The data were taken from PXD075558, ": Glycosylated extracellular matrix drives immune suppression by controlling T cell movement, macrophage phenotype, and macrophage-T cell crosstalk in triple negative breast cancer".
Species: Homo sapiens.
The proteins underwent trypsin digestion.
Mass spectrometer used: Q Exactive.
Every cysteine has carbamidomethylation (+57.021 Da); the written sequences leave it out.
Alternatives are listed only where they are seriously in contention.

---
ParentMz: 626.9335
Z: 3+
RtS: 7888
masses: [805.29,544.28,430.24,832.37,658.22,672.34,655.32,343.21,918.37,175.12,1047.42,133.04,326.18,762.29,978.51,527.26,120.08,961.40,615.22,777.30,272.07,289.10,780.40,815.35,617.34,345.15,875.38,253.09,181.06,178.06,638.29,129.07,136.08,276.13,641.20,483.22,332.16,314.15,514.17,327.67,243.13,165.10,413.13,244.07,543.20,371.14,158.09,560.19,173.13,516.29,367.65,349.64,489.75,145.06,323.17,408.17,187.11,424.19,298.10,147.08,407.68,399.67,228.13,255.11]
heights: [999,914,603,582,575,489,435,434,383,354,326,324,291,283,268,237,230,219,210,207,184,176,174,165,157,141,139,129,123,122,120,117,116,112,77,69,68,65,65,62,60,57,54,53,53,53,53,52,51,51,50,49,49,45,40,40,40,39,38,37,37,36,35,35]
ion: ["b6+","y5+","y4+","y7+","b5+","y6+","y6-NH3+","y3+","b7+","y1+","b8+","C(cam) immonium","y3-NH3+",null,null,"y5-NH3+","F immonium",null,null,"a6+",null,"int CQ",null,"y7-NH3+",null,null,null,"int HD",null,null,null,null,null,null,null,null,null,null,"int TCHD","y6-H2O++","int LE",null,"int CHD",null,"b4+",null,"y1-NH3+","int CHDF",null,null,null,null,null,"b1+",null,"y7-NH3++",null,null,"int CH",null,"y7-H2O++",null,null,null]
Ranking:
* [+43.0058]-TTCHDFLECQNSPAR - 90%
Precursor error: +0.1 ppm
Matched intensity: 71%
Source protein: Fibulin-2 (FBLN2, P98095)
Position in protein: 1071-1085